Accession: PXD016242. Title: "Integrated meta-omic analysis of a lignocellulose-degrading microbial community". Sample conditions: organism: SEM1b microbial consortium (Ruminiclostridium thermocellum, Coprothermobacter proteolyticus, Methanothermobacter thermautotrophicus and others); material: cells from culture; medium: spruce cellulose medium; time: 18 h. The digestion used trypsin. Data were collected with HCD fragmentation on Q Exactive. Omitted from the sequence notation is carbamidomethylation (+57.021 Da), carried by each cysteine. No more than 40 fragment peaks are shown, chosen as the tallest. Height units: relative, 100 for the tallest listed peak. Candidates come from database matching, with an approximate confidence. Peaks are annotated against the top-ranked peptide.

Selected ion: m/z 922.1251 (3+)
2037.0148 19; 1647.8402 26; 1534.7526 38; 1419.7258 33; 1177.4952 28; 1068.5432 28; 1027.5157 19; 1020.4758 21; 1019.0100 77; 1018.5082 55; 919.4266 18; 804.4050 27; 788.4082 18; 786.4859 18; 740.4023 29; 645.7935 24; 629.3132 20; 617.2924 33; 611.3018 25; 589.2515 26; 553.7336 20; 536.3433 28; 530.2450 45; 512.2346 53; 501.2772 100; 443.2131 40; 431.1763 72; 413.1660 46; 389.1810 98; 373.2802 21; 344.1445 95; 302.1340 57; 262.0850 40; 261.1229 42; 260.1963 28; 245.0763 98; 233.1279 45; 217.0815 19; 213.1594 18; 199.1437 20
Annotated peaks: 199.1437 internal VV, 217.0815 internal TD, 233.1279 internal PY-CO, 245.0763 internal DE, 260.1963 y2+, 261.1229 internal PY, 302.1340 b3+, 344.1445 internal VDE, 373.2802 y3+, 413.1660 b4-H2O+, 431.1763 b4+, 443.2131 internal VDEV, 512.2346 b5-H2O+, 530.2450 b5+, 536.3433 y4+, 611.3018 b6-H2O+, 629.3132 b6+, 786.4859 y6+, 1019.0100 y17++, 1068.5432 y18++, 1419.7258 y12+, 1534.7526 y13+, 1647.8402 y14+
Ranked matches:
1. SVDEVVVPYQ(deam)LDGTDSSWHLYILK (prob. 80%)
2. SVDEVVVPYQLDGTDSSWHLYILK at M+1 (prob. 10%)
Protein: UDP-4-keto-6-deoxy-N-acetylglucosamine 4-aminotransferase (Cthe_2221, A3DHJ4); Residues: 279-302; Organism: Acetivibrio thermocellus